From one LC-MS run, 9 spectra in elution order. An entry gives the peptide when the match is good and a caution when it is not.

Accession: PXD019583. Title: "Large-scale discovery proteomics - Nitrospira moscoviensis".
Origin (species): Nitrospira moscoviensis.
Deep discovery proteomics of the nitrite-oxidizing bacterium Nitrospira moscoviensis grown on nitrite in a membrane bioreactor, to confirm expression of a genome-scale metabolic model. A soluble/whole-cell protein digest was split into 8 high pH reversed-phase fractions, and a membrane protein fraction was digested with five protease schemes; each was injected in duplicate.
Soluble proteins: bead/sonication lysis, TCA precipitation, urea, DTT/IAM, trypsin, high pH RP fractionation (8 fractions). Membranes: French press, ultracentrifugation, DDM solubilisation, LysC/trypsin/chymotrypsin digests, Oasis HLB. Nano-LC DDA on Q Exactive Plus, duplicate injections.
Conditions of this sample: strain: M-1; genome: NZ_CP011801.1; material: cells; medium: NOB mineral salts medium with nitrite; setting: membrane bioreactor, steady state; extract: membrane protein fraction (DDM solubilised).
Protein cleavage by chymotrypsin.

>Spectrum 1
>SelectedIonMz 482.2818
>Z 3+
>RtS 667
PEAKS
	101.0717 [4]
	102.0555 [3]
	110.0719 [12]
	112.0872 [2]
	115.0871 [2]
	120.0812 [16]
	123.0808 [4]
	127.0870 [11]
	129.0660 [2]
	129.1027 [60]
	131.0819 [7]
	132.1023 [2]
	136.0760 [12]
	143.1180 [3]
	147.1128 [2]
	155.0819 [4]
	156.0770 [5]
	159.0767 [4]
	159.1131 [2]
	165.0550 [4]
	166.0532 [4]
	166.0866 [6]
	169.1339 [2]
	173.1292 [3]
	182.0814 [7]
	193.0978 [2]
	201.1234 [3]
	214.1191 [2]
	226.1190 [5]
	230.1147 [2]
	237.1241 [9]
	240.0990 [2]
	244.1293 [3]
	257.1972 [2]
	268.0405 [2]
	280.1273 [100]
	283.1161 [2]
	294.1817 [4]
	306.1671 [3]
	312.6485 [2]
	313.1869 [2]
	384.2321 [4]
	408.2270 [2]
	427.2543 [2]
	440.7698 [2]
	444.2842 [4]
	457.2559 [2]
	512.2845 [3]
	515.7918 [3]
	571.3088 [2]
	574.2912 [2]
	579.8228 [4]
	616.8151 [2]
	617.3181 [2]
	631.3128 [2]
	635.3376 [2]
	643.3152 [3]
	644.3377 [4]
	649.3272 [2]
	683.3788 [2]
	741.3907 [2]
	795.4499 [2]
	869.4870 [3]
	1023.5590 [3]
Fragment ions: 166.0866 (y1+), 294.1817 (y2+), 155.0819 (b2+), 306.1671 (b6++), 795.4499 (b8+), 1023.5590 (b10+), 512.2845 (b10++), 127.0870 (a2+), 112.0872 (immonium R-NH3), 120.0812 (immonium F)
Candidates:
1. GPKGRN(+0.98)AILDKKF, 0.85
PTMs: deamidation on N6

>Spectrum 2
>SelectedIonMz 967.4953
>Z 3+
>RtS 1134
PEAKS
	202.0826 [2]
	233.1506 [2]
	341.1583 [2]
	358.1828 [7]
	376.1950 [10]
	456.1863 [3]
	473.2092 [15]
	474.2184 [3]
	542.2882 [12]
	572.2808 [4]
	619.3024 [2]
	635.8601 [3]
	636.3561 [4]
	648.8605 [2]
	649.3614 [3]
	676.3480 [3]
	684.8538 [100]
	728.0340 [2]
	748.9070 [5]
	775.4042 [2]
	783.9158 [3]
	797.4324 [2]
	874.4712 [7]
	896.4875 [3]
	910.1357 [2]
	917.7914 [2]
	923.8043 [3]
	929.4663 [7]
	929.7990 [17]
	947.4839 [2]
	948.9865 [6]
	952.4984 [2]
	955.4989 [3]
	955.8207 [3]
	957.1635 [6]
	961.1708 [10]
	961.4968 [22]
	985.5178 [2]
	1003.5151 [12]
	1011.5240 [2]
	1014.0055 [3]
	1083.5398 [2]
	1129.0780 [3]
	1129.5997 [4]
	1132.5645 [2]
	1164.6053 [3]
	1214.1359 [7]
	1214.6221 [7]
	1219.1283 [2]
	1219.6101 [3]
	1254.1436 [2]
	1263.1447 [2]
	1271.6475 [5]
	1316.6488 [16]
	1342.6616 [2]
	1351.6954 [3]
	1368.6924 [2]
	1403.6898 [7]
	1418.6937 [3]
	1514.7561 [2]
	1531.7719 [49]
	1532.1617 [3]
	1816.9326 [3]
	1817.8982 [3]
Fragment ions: 233.1506 (y2+), 619.3024 (y8+), 874.4712 (y10+), 1003.5151 (y11+), 1132.5645 (y12+), 1219.6101 (y13+), 1316.6488 (y14+), 1403.6898 (y15+), 1531.7719 (y16+), 1816.9326 (y19+), 1129.0780 (y24++), 1164.6053 (y25++), 1214.1359 (y26++), 1271.6475 (y27++), 202.0826 (b2+), 358.1828 (b3+), 473.2092 (b4+), 572.2808 (b5+), 542.2882 (b11++), 1368.6924 (b14+), 684.8538 (b14++), 748.9070 (b15++), 948.9865 (b19++), 985.5178 (y11-H2O+), 1514.7561 (y16-NH3+), 1263.1447 (y27-NH3++), 341.1583 (b3-NH3+), 456.1863 (b4-NH3+), 1351.6954 (b14-NH3+), 676.3480 (b14-NH3++), 783.9158 (b16-NH3++), 961.1708 (precursor-H2O+++), 961.4968 (precursor-NH3+++)
Candidates:
1. SNRDVAGGGLRGLDKSPSEERVGAGSGGTL with an M+1 precursor, 0.98
PTMs: none

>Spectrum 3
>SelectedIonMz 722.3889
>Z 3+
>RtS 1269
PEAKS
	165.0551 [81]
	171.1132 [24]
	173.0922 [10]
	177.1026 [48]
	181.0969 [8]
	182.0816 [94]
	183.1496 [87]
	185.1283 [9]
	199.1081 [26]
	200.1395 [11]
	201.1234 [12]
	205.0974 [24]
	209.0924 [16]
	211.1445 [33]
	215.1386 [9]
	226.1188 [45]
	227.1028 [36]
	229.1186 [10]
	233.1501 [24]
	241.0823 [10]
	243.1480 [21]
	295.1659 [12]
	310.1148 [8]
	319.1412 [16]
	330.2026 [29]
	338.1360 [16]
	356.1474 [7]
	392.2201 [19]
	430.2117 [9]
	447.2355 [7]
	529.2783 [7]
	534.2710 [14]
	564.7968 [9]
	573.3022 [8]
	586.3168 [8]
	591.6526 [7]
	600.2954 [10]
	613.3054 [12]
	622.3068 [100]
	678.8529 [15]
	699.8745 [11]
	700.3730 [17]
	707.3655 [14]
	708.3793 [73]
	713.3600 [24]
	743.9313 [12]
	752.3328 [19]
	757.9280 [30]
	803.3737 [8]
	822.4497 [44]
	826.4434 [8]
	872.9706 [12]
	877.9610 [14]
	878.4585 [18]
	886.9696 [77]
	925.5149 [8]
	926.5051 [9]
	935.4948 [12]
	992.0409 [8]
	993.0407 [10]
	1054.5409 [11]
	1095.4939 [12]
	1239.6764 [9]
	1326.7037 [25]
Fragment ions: 182.0816 (y1+), 295.1659 (y2+), 392.2201 (y3+), 205.0974 (b2+), 319.1412 (b3+), 447.2355 (b4+), 534.2710 (b5+), 757.9280 (b14++), 822.4497 (b15++), 886.9696 (b16++), 935.4948 (b17++), 992.0409 (b18++), 430.2117 (b4-NH3+), 699.8745 (b13-NH3++), 877.9610 (b16-H2O++), 878.4585 (b16-NH3++), 177.1026 (a2+), 338.1360 (int EEP-H2O), 356.1474 (int EEP), 700.3730 (b13-NH3++ iso1)
Candidates:
1. GFNKSGKEVARIQVEEPIY with an M+1 precursor, 0.99
PTMs: none

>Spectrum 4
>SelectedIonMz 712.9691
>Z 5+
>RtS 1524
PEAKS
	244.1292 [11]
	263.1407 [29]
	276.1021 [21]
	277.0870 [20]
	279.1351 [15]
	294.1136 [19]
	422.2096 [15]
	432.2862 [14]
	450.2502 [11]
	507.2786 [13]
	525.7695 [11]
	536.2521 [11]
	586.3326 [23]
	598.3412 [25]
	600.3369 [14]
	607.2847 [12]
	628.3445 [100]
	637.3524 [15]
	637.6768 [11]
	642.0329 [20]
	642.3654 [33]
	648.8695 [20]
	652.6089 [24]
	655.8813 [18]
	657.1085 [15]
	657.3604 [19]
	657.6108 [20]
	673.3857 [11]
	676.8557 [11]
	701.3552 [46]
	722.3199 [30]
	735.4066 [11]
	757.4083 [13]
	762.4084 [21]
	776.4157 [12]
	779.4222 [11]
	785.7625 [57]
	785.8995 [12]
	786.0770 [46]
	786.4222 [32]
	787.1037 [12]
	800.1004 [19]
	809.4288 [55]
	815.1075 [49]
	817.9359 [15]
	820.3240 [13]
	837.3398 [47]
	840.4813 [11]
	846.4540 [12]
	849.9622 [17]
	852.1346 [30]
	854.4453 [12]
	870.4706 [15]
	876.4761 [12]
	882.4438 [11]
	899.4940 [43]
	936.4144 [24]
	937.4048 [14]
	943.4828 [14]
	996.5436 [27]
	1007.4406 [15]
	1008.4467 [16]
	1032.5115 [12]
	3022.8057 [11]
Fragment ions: 294.1136 (y2+), 422.2096 (y3+), 536.2521 (y4+), 607.2847 (y5+), 722.3199 (y6+), 837.3398 (y7+), 936.4144 (y8+), 1007.4406 (y9+), 586.3326 (b5+), 701.3552 (b6+), 943.4828 (b8+), 735.4066 (b12++), 899.4940 (b15++), 785.7625 (b21+++), 809.4288 (b22+++), 852.1346 (b23+++), 276.1021 (y2-H2O+), 277.0870 (y2-NH3+), 820.3240 (y7-NH3+), 1008.4467 (y9+ iso1)
Candidates:
1. RVKSDDLERKLETARQESAAAAKAVDDANKQM(+15.99), 0.90
PTMs: oxidation on M32 | Termini: one end was not made by the enzyme

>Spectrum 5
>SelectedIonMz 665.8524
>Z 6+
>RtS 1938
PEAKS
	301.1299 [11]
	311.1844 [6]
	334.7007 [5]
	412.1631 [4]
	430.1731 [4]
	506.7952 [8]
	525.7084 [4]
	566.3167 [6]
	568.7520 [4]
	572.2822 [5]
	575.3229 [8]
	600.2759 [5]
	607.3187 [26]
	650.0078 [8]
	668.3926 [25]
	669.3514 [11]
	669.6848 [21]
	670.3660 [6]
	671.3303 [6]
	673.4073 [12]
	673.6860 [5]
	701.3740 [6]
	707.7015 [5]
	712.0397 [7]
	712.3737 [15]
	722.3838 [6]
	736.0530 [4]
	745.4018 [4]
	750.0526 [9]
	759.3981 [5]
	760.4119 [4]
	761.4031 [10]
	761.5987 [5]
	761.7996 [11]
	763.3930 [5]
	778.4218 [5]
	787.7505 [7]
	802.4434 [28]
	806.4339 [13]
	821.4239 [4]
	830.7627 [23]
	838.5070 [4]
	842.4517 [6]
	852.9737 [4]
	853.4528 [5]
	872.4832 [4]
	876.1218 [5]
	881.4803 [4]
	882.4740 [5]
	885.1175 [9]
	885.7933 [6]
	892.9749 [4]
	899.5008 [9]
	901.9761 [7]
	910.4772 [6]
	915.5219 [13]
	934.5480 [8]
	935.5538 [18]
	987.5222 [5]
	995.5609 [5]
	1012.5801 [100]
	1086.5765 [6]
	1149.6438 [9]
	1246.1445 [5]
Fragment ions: 673.4073 (y6+), 802.4434 (y7+), 915.5219 (y8+), 1012.5801 (y9+), 506.7952 (y9++), 1149.6438 (y10+), 575.3229 (y10++), 806.4339 (y14++), 872.4832 (b15++), 669.3514 (b17+++), 712.0397 (b18+++), 995.5609 (y9-NH3+), 566.3167 (y10-H2O++), 712.3737 (y12-H2O++), 311.1844 (int PGR), 412.1631 (int EYH-H2O), 430.1731 (int EYH), 669.6848 (b17+++ iso1)
Candidates:
1. SVPGRPENTRLPRWPFDQATAGLEYHPIETARVNL with an M+2 precursor, 0.90
PTMs: none

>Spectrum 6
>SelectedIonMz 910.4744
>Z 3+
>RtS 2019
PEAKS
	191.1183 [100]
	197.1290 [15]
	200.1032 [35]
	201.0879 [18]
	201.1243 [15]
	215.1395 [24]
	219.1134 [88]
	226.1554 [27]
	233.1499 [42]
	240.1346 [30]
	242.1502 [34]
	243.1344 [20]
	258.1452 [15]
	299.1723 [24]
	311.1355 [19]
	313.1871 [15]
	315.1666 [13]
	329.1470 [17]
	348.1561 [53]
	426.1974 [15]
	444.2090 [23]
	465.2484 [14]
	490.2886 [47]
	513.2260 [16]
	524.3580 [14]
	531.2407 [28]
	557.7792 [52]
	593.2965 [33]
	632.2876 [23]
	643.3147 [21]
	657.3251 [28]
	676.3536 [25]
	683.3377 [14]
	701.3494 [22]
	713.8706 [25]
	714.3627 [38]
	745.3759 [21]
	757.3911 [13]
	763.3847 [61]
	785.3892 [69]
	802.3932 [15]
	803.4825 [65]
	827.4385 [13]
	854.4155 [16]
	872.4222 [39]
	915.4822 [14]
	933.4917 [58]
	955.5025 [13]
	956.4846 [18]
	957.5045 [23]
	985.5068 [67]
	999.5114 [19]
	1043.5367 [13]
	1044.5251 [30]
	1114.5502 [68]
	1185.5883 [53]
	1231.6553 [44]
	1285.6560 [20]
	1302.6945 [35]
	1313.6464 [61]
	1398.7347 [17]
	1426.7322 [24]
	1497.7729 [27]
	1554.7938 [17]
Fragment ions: 233.1499 (y2+), 490.2886 (y4+), 676.3536 (y6+), 763.3847 (y7+), 933.4917 (y9+), 1231.6553 (y12+), 1302.6945 (y13+), 643.3147 (b6+), 785.3892 (b8+), 872.4222 (b9+), 985.5068 (b10+), 1114.5502 (b11+), 557.7792 (b11++), 1185.5883 (b12+), 593.2965 (b12++), 1313.6464 (b13+), 657.3251 (b13++), 1426.7322 (b14+), 713.8706 (b14++), 1497.7729 (b15+), 1554.7938 (b16+), 215.1395 (y2-H2O+), 745.3759 (y7-H2O+), 915.4822 (y9-H2O+), 1044.5251 (y10-NH3+), 854.4155 (b9-H2O+), 1285.6560 (a13+), 1398.7347 (a14+), 200.1032 (int AQ), 201.0879 (int AE), 201.1243 (int SL), 240.1346 (int EK-H2O), 242.1502 (int QL), 243.1344 (int LE), 258.1452 (int EK), 299.1723 (int GLQ), 311.1355 (int AEQ-H2O), 313.1871 (int AQL), 315.1666 (int GEK), 329.1470 (int AEQ), 444.2090 (int GEKE)
Candidates:
1. SAAEQRAASLEAQLAGLQGISGEKETL with an M+1 precursor, 0.99
PTMs: none

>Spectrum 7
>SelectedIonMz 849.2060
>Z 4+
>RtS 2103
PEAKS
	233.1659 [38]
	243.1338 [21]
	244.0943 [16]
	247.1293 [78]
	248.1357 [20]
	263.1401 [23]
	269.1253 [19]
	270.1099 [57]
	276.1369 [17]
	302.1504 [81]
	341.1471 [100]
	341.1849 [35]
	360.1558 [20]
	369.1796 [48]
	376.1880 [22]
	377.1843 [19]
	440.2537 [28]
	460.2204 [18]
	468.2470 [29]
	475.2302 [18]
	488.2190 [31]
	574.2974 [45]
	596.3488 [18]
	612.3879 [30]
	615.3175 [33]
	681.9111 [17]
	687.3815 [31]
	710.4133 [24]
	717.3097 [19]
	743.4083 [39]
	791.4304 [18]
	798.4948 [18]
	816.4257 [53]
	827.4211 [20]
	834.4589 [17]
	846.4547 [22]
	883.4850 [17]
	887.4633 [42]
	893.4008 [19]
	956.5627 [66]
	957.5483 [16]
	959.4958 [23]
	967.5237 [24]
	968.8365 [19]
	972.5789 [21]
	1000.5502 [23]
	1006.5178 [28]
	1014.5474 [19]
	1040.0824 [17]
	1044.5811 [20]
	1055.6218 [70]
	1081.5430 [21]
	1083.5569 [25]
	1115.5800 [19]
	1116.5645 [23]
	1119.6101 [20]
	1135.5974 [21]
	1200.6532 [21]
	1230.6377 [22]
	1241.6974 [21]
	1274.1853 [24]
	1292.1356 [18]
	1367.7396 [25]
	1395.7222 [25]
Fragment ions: 247.1293 (y2+), 612.3879 (b6+), 798.4948 (b8+), 956.5627 (b10+), 1055.6218 (b11+), 957.5483 (b19-H2O++)
Candidates:
1. GVSRVISVSAVGSM(+15.99)KESIKPGDVVFPDQFIDL with an M+1 precursor, 0.60

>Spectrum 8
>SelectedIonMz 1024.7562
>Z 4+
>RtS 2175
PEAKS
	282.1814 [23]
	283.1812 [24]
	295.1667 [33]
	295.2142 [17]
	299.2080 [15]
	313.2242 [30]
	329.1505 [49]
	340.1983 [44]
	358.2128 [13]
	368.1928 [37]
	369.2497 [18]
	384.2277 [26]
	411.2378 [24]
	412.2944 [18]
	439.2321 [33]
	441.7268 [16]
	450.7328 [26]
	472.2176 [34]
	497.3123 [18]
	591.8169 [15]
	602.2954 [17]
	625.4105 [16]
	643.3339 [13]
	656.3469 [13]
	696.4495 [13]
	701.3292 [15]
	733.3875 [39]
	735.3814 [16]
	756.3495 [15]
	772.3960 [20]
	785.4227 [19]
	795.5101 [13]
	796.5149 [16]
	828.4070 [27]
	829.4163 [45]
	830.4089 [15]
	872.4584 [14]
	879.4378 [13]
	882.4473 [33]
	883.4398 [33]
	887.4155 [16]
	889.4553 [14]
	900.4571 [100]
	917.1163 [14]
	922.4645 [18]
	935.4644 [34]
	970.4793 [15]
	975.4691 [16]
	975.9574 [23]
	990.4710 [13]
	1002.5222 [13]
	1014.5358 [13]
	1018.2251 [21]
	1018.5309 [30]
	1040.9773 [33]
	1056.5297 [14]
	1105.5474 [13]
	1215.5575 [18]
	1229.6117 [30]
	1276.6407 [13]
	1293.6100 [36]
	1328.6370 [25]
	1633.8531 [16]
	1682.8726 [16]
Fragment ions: 329.1505 (y2+), 785.4227 (y7+), 1215.5575 (y11+), 1328.6370 (y12+), 472.2176 (b4+), 701.3292 (b6+), 829.4163 (b7+), 900.4571 (b8+), 450.7328 (b8++), 591.8169 (b11++), 656.3469 (b12++), 735.3814 (b14++), 828.4070 (b16++), 975.4691 (b18++), 1040.9773 (b19++), 922.4645 (b26+++), 882.4473 (b8-H2O+), 883.4398 (b8-NH3+), 441.7268 (b8-H2O++), 872.4584 (a8+), 299.2080 (int KAV), 340.1983 (int TQK-H2O), 358.2128 (int TQK)
Candidates:
1. AREDTQKAPGKETGADYMMKGTIATILDEADGTKAVFY with an M+3 precursor, 0.85
PTMs: none

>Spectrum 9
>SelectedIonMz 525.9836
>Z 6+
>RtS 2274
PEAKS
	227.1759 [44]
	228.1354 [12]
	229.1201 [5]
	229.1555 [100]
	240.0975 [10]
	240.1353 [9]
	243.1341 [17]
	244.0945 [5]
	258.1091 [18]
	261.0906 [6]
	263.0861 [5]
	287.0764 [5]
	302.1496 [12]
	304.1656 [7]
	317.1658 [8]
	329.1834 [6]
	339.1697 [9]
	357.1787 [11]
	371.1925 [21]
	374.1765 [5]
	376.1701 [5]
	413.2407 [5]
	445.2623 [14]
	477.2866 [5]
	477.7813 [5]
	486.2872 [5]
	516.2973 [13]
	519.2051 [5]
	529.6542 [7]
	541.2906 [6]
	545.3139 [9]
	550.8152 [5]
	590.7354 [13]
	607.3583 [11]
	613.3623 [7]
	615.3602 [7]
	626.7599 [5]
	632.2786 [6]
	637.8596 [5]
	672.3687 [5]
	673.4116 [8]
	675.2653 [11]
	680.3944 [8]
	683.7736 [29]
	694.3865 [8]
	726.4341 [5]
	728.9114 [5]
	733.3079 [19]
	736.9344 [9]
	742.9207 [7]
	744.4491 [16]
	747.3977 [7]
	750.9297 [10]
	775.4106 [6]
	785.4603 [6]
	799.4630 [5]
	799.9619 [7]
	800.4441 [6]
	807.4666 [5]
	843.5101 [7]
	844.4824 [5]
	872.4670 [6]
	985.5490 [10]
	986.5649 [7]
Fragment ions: 229.1555 (y2+), 545.3139 (y5+), 673.4116 (y6+), 744.4491 (y7+), 843.5101 (y8+), 486.2872 (y9++), 550.8152 (y10++), 607.3583 (y11++), 227.1759 (b2+), 750.9297 (b13++), 807.4666 (b14++), 477.7813 (y9-NH3++), 317.1658 (int KMG), 339.1697 (int INE-H2O), 357.1787 (int INE), 371.1925 (int LEQ), 445.2623 (int KMGK)
Candidates:
1. ILINEKKISSMKDLLPILEQVAKMGKPL with an M+1 precursor, 0.90
PTMs: none